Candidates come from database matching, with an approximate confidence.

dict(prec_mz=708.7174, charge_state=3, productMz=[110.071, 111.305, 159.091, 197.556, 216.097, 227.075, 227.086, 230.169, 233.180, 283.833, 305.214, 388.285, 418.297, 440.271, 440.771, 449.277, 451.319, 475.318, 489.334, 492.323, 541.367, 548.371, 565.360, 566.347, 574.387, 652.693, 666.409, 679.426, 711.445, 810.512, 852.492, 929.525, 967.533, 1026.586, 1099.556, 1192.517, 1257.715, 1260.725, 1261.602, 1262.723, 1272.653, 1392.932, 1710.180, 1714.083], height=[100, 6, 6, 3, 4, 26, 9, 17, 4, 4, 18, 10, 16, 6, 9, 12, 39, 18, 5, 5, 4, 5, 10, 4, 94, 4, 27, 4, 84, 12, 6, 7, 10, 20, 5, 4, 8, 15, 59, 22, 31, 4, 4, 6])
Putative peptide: (+304.21)-GLVHVSEMDWTNK(+304.21) 98%
Theoretical neutral mass: 2123.1331 Da; Error: -1.3 ppm; Share of listed intensity explained: 64%; Peptide ends: one end was not made by the enzyme
Identified fragments: [(110.071, "Imm-H"), (159.091, "Imm-W"), (216.097, "int TN"), (305.214, "intact tag"), (440.271, "b6-H2O^2"), (449.277, "b6^2"), (451.319, "y1"), (475.318, "b2"), (565.360, "y2"), (574.387, "b3"), (666.409, "y3"), (711.445, "b4"), (810.512, "b5"), (852.492, "y4"), (1026.586, "b7"), (1272.653, "b9")]

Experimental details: Digestion was done with trypsin. These spectra were measured on Orbitrap Exploris 480. Fragment peaks have been charge-reduced to 1+ wherever their charge could be determined.